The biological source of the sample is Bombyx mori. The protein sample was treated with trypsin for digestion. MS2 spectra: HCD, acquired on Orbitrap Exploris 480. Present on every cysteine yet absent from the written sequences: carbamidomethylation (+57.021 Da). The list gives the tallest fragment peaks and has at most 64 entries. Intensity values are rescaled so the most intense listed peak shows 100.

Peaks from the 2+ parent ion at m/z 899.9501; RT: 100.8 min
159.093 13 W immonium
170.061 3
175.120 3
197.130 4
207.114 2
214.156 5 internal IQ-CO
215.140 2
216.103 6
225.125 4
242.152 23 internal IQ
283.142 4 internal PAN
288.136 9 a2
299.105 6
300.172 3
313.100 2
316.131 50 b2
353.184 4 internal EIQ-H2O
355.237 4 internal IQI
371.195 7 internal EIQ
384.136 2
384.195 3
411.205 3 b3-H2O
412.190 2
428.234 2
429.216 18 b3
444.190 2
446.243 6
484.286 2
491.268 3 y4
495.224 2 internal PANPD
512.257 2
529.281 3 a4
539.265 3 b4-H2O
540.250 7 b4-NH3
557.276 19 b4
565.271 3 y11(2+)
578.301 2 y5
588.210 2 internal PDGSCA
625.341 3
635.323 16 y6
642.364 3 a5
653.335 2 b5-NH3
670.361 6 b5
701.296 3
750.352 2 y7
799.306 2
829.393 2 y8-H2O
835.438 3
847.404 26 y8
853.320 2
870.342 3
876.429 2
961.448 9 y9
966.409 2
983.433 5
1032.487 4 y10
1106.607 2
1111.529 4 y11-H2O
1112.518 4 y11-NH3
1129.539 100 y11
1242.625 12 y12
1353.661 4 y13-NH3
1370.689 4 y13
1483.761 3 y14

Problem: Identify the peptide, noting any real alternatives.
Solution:
#1 WEIQIPANPDGSCALK (confidence 99%)

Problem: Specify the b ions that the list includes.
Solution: b2, b3, b4 and b5.

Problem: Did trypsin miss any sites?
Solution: No missed sites.